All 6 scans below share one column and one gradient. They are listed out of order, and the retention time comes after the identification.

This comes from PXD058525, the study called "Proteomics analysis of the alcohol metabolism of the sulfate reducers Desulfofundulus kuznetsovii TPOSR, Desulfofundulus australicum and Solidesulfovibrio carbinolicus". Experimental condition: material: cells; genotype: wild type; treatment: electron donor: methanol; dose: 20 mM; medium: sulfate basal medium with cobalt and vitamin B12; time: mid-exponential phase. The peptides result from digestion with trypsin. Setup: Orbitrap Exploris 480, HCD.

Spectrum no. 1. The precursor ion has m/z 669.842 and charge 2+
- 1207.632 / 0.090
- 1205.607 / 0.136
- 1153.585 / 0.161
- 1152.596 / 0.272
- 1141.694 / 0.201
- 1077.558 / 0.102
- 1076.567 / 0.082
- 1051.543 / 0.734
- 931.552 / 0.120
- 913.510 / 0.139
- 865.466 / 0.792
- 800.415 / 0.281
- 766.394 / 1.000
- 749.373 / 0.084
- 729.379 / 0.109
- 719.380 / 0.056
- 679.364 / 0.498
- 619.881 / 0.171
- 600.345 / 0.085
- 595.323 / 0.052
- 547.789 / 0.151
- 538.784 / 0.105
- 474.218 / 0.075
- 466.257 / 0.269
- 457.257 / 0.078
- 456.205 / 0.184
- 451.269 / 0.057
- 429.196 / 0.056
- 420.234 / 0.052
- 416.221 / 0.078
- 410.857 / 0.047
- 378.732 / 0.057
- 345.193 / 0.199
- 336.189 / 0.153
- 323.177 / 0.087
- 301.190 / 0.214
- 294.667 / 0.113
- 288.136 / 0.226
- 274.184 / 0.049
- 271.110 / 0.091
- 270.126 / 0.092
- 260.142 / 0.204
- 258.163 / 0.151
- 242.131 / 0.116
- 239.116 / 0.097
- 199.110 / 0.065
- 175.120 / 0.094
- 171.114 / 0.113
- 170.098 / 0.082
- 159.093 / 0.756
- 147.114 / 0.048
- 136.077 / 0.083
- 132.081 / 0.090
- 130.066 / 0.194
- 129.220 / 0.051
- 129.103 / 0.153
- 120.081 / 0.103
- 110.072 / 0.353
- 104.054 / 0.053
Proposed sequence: WTWVSPYMLR 99%
Identified fragments:
- 1207.632 / 0.090 ?
- 1205.607 / 0.136 ?
- 1153.585 / 0.161 ?
- 1152.596 / 0.272 y(9)
- 1141.694 / 0.201 ?
- 1077.558 / 0.102 ?
- 1076.567 / 0.082 ?
- 1051.543 / 0.734 y(8)
- 931.552 / 0.120 ?
- 913.510 / 0.139 ?
- 865.466 / 0.792 y(7)
- 800.415 / 0.281 ?
- 766.394 / 1.000 y(6)
- 749.373 / 0.084 y(6)-17
- 729.379 / 0.109 ?
- 719.380 / 0.056 ?
- 679.364 / 0.498 y(5)
- 619.881 / 0.171 ?
- 600.345 / 0.085 ?
- 595.323 / 0.052 ?
- 547.789 / 0.151 ?
- 538.784 / 0.105 ?
- 474.218 / 0.075 b(3)
- 466.257 / 0.269 ?
- 457.257 / 0.078 ?
- 456.205 / 0.184 b(3)-18
- 451.269 / 0.057 ?
- 429.196 / 0.056 ?
- 420.234 / 0.052 ?
- 416.221 / 0.078 ?
- 410.857 / 0.047 ?
- 378.732 / 0.057 ?
- 345.193 / 0.199 ?
- 336.189 / 0.153 ?
- 323.177 / 0.087 ?
- 301.190 / 0.214 ?
- 294.667 / 0.113 ?
- 288.136 / 0.226 b(2)
- 274.184 / 0.049 ?
- 271.110 / 0.091 ?
- 270.126 / 0.092 b(2)-18
- 260.142 / 0.204 a(2)
- 258.163 / 0.151 ?
- 242.131 / 0.116 ?
- 239.116 / 0.097 ?
- 199.110 / 0.065 ?
- 175.120 / 0.094 y(1)
- 171.114 / 0.113 ?
- 170.098 / 0.082 ?
- 159.093 / 0.756 imm(W)
- 147.114 / 0.048 ?
- 136.077 / 0.083 imm(Y)
- 132.081 / 0.090 ?
- 130.066 / 0.194 ?
- 129.220 / 0.051 ?
- 129.103 / 0.153 ?
- 120.081 / 0.103 ?
- 110.072 / 0.353 ?
- 104.054 / 0.053 imm(M)
Retention time: 42.7 min

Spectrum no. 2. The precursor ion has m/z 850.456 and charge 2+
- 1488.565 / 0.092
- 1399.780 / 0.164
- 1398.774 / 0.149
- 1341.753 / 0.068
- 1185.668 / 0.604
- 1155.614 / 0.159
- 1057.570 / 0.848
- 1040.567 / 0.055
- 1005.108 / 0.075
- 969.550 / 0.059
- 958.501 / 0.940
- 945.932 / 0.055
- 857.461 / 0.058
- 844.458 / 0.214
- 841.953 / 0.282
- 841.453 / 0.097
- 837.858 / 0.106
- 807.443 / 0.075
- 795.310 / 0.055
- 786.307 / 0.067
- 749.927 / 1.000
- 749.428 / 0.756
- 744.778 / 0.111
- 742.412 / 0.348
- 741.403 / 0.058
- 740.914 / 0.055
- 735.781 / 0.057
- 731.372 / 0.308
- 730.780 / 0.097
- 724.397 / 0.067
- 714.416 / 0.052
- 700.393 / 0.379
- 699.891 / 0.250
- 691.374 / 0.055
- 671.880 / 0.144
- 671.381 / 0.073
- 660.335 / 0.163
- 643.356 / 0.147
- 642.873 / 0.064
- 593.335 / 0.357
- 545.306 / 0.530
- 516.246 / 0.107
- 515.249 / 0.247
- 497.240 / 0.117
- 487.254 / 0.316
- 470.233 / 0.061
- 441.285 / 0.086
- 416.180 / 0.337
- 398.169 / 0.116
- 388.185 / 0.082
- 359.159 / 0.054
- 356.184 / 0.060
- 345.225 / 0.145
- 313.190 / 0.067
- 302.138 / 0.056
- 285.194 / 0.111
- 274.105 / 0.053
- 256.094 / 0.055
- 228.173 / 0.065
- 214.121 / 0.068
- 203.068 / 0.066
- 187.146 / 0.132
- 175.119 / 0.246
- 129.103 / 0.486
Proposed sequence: SDVGGVKVNLADAEAVR 99%
Identified fragments:
- 1488.565 / 0.092 ?
- 1399.780 / 0.164 y(14) iso1
- 1398.774 / 0.149 y(14)
- 1341.753 / 0.068 y(13)
- 1185.668 / 0.604 y(11)
- 1155.614 / 0.159 b(12)
- 1057.570 / 0.848 y(10)
- 1040.567 / 0.055 b(11)
- 1005.108 / 0.075 ?
- 969.550 / 0.059 b(10)
- 958.501 / 0.940 y(9)
- 945.932 / 0.055 ?
- 857.461 / 0.058 ?
- 844.458 / 0.214 y(8)
- 841.953 / 0.282 prec-17^2
- 841.453 / 0.097 prec-18^2
- 837.858 / 0.106 ?
- 807.443 / 0.075 ?
- 795.310 / 0.055 ?
- 786.307 / 0.067 ?
- 749.927 / 1.000 y(15)^2 iso1
- 749.428 / 0.756 y(15)^2
- 744.778 / 0.111 ?
- 742.412 / 0.348 b(8)
- 741.403 / 0.058 ?
- 740.914 / 0.055 y(15)-17^2
- 735.781 / 0.057 ?
- 731.372 / 0.308 y(7)
- 730.780 / 0.097 ?
- 724.397 / 0.067 b(8)-18
- 714.416 / 0.052 a(8)
- 700.393 / 0.379 y(14)^2 iso1
- 699.891 / 0.250 y(14)^2
- 691.374 / 0.055 y(14)-17^2
- 671.880 / 0.144 ?
- 671.381 / 0.073 y(13)^2
- 660.335 / 0.163 y(6)
- 643.356 / 0.147 ?
- 642.873 / 0.064 y(12)^2
- 593.335 / 0.357 y(11)^2
- 545.306 / 0.530 y(5)
- 516.246 / 0.107 ?
- 515.249 / 0.247 b(6)
- 497.240 / 0.117 b(6)-18
- 487.254 / 0.316 a(6)
- 470.233 / 0.061 ?
- 441.285 / 0.086 int(VKVN)
- 416.180 / 0.337 b(5)
- 398.169 / 0.116 b(5)-18
- 388.185 / 0.082 a(5)
- 359.159 / 0.054 b(4)
- 356.184 / 0.060 ?
- 345.225 / 0.145 y(3)
- 313.190 / 0.067 int(VGGV)
- 302.138 / 0.056 b(3)
- 285.194 / 0.111 int(GVK)
- 274.105 / 0.053 ?
- 256.094 / 0.055 ?
- 228.173 / 0.065 int(VK)
- 214.121 / 0.068 int(VN)
- 203.068 / 0.066 b(2)
- 187.146 / 0.132 ?
- 175.119 / 0.246 y(1)
- 129.103 / 0.486 ?
Retention time: 25.1 min

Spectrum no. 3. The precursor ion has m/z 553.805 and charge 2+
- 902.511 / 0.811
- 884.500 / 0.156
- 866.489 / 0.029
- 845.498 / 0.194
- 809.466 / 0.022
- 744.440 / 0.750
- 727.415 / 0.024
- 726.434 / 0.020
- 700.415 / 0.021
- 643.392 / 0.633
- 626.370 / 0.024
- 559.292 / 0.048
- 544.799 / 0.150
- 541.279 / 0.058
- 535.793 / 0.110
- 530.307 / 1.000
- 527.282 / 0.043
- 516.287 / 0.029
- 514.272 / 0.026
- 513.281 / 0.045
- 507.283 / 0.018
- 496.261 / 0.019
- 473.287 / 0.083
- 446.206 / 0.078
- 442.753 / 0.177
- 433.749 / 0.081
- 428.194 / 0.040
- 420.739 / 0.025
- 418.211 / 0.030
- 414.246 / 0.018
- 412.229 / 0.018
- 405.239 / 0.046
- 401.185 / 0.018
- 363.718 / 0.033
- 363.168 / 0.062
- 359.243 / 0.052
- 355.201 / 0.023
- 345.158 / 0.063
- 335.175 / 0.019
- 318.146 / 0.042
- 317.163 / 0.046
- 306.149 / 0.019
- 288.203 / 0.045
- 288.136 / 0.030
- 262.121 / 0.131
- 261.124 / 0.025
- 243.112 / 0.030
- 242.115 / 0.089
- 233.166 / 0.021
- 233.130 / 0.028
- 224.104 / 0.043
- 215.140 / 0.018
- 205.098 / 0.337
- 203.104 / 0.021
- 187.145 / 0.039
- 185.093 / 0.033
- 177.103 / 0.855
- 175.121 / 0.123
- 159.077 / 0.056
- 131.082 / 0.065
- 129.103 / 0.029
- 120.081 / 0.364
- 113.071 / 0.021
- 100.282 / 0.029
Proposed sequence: GFGTTLGNALR 99%
Identified fragments:
- 902.511 / 0.811 y(9)
- 884.500 / 0.156 y(9)-18
- 866.489 / 0.029 ?
- 845.498 / 0.194 ?
- 809.466 / 0.022 ?
- 744.440 / 0.750 y(7)
- 727.415 / 0.024 y(7)-17
- 726.434 / 0.020 y(7)-18
- 700.415 / 0.021 ?
- 643.392 / 0.633 y(6)
- 626.370 / 0.024 y(6)-17
- 559.292 / 0.048 b(6)-18
- 544.799 / 0.150 prec-18^2
- 541.279 / 0.058 ?
- 535.793 / 0.110 ?
- 530.307 / 1.000 y(5)
- 527.282 / 0.043 ?
- 516.287 / 0.029 y(10)-18^2
- 514.272 / 0.026 ?
- 513.281 / 0.045 y(5)-17
- 507.283 / 0.018 ?
- 496.261 / 0.019 ?
- 473.287 / 0.083 y(4)
- 446.206 / 0.078 b(5)-18
- 442.753 / 0.177 y(9)-18^2
- 433.749 / 0.081 ?
- 428.194 / 0.040 ?
- 420.739 / 0.025 ?
- 418.211 / 0.030 ?
- 414.246 / 0.018 y(8)-18^2
- 412.229 / 0.018 ?
- 405.239 / 0.046 ?
- 401.185 / 0.018 ?
- 363.718 / 0.033 y(7)-18^2
- 363.168 / 0.062 b(4)
- 359.243 / 0.052 y(3)
- 355.201 / 0.023 ?
- 345.158 / 0.063 b(4)-18
- 335.175 / 0.019 a(4)
- 318.146 / 0.042 ?
- 317.163 / 0.046 ?
- 306.149 / 0.019 int(FGT)
- 288.203 / 0.045 y(2)
- 288.136 / 0.030 int(FGT-18)
- 262.121 / 0.131 b(3)
- 261.124 / 0.025 ?
- 243.112 / 0.030 int(GNA)
- 242.115 / 0.089 ?
- 233.166 / 0.021 ?
- 233.130 / 0.028 ?
- 224.104 / 0.043 ?
- 215.140 / 0.018 int(TL)
- 205.098 / 0.337 b(2)
- 203.104 / 0.021 int(TT)
- 187.145 / 0.039 int(TL-28)
- 185.093 / 0.033 int(TT-18)
- 177.103 / 0.855 a(2)
- 175.121 / 0.123 y(1)
- 159.077 / 0.056 int(GT)
- 131.082 / 0.065 int(GT-28)
- 129.103 / 0.029 ?
- 120.081 / 0.364 imm(F)
- 113.071 / 0.021 ?
- 100.282 / 0.029 ?
Retention time: 27.7 min

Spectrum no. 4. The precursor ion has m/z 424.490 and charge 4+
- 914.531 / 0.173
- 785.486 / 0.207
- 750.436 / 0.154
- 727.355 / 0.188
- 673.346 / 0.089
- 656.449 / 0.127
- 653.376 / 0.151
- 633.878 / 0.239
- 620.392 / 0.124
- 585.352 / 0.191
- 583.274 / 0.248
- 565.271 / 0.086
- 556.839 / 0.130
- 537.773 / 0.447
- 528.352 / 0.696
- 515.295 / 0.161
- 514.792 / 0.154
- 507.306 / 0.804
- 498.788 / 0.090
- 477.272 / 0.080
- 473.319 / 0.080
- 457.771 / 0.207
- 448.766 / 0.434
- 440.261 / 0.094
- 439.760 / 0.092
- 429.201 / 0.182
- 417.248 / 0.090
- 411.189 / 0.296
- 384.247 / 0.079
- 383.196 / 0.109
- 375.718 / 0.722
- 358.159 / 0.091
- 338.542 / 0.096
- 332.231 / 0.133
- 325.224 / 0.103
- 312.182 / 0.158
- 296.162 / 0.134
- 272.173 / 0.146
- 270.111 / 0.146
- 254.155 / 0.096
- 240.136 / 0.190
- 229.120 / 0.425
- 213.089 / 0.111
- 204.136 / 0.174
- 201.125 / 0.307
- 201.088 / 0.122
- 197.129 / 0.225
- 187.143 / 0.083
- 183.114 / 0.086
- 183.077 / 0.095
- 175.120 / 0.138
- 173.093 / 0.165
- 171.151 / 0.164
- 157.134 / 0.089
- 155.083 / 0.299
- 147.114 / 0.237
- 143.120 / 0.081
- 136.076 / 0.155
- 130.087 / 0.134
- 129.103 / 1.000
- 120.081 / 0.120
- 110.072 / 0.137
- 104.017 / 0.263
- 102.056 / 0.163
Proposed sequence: EALDPGVVEEKPVKGK 99%
Identified fragments:
- 914.531 / 0.173 y(8)
- 785.486 / 0.207 y(7)
- 750.436 / 0.154 ?
- 727.355 / 0.188 ?
- 673.346 / 0.089 ?
- 656.449 / 0.127 y(6)
- 653.376 / 0.151 ?
- 633.878 / 0.239 y(12)^2
- 620.392 / 0.124 ?
- 585.352 / 0.191 y(11)^2
- 583.274 / 0.248 b(6)
- 565.271 / 0.086 ?
- 556.839 / 0.130 y(10)^2
- 537.773 / 0.447 ?
- 528.352 / 0.696 y(5)
- 515.295 / 0.161 ?
- 514.792 / 0.154 ?
- 507.306 / 0.804 y(9)^2
- 498.788 / 0.090 y(9)-17^2
- 477.272 / 0.080 ?
- 473.319 / 0.080 ?
- 457.771 / 0.207 y(8)^2
- 448.766 / 0.434 y(8)-18^2
- 440.261 / 0.094 ?
- 439.760 / 0.092 ?
- 429.201 / 0.182 b(4)
- 417.248 / 0.090 ?
- 411.189 / 0.296 b(4)-18
- 384.247 / 0.079 y(7)-18^2
- 383.196 / 0.109 int(LDPG)
- 375.718 / 0.722 ?
- 358.159 / 0.091 ?
- 338.542 / 0.096 y(9)^3
- 332.231 / 0.133 y(3)
- 325.224 / 0.103 int(KPV)
- 312.182 / 0.158 ?
- 296.162 / 0.134 b(3)-18
- 272.173 / 0.146 ?
- 270.111 / 0.146 int(DPG)
- 254.155 / 0.096 ?
- 240.136 / 0.190 ?
- 229.120 / 0.425 int(LD)
- 213.089 / 0.111 int(DP)
- 204.136 / 0.174 y(2)
- 201.125 / 0.307 int(LD-28)
- 201.088 / 0.122 b(2)
- 197.129 / 0.225 int(PV)
- 187.143 / 0.083 ?
- 183.114 / 0.086 ?
- 183.077 / 0.095 b(2)-18
- 175.120 / 0.138 ?
- 173.093 / 0.165 a(2)
- 171.151 / 0.164 ?
- 157.134 / 0.089 ?
- 155.083 / 0.299 int(PG)
- 147.114 / 0.237 y(1)
- 143.120 / 0.081 ?
- 136.076 / 0.155 ?
- 130.087 / 0.134 y(1)-17
- 129.103 / 1.000 y(1)-18
- 120.081 / 0.120 ?
- 110.072 / 0.137 ?
- 104.017 / 0.263 ?
- 102.056 / 0.163 a(1)
Retention time: 15.4 min

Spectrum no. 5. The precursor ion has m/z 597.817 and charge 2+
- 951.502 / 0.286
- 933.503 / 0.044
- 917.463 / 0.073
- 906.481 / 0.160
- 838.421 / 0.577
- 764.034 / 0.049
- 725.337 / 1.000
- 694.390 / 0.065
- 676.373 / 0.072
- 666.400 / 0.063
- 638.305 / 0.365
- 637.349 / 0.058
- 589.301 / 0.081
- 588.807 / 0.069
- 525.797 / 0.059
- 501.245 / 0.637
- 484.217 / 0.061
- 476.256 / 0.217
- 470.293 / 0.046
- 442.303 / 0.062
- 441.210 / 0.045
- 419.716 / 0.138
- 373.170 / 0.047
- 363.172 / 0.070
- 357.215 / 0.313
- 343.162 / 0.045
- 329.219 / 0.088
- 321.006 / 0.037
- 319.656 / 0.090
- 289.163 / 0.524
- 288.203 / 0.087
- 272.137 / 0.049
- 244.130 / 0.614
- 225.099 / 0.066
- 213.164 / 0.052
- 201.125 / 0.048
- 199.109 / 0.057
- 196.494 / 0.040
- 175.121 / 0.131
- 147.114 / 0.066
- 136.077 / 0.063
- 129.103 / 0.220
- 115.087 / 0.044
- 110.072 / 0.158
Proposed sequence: SGVLLSHPDNR 99%
Identified fragments:
- 951.502 / 0.286 y(8)
- 933.503 / 0.044 y(8)-18
- 917.463 / 0.073 ?
- 906.481 / 0.160 b(9)
- 838.421 / 0.577 y(7)
- 764.034 / 0.049 ?
- 725.337 / 1.000 y(6)
- 694.390 / 0.065 b(7)
- 676.373 / 0.072 b(7)-18
- 666.400 / 0.063 a(7)
- 638.305 / 0.365 y(5)
- 637.349 / 0.058 ?
- 589.301 / 0.081 prec-17^2
- 588.807 / 0.069 prec-18^2
- 525.797 / 0.059 y(9)^2
- 501.245 / 0.637 y(4)
- 484.217 / 0.061 y(4)-17
- 476.256 / 0.217 y(8)^2
- 470.293 / 0.046 b(5)
- 442.303 / 0.062 a(5)
- 441.210 / 0.045 ?
- 419.716 / 0.138 y(7)^2
- 373.170 / 0.047 ?
- 363.172 / 0.070 y(6)^2
- 357.215 / 0.313 b(4)
- 343.162 / 0.045 ?
- 329.219 / 0.088 a(4)
- 321.006 / 0.037 ?
- 319.656 / 0.090 y(5)^2
- 289.163 / 0.524 y(2)
- 288.203 / 0.087 ?
- 272.137 / 0.049 y(2)-17
- 244.130 / 0.614 b(3)
- 225.099 / 0.066 int(SH)
- 213.164 / 0.052 ?
- 201.125 / 0.048 int(LS)
- 199.109 / 0.057 ?
- 196.494 / 0.040 ?
- 175.121 / 0.131 y(1)
- 147.114 / 0.066 ?
- 136.077 / 0.063 ?
- 129.103 / 0.220 ?
- 115.087 / 0.044 ?
- 110.072 / 0.158 imm(H)
Retention time: 13.3 min

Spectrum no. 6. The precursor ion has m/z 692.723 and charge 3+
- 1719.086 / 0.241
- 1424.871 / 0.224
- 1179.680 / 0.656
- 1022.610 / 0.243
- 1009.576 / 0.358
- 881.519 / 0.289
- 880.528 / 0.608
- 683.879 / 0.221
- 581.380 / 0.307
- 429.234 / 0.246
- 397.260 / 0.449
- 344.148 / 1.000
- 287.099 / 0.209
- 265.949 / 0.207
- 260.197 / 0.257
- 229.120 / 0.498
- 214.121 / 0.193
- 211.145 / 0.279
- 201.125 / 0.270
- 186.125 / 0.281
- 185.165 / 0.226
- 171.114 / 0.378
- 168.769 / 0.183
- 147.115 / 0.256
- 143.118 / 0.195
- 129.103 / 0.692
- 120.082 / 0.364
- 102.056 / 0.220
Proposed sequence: IDDLVNVQGLEGELAIHLK 99%
Identified fragments:
- 1719.086 / 0.241 ?
- 1424.871 / 0.224 ?
- 1179.680 / 0.656 y(11)
- 1022.610 / 0.243 ?
- 1009.576 / 0.358 y(9)
- 881.519 / 0.289 ?
- 880.528 / 0.608 y(8)
- 683.879 / 0.221 ?
- 581.380 / 0.307 y(5)
- 429.234 / 0.246 ?
- 397.260 / 0.449 y(3)
- 344.148 / 1.000 b(3)
- 287.099 / 0.209 ?
- 265.949 / 0.207 ?
- 260.197 / 0.257 y(2)
- 229.120 / 0.498 b(2)
- 214.121 / 0.193 int(VN)
- 211.145 / 0.279 ?
- 201.125 / 0.270 a(2)
- 186.125 / 0.281 int(VN-28)
- 185.165 / 0.226 ?
- 171.114 / 0.378 int(GL)
- 168.769 / 0.183 ?
- 147.115 / 0.256 y(1)
- 143.118 / 0.195 int(GL-28)
- 129.103 / 0.692 y(1)-18
- 120.082 / 0.364 ?
- 102.056 / 0.220 imm(E)
Retention time: 43.8 min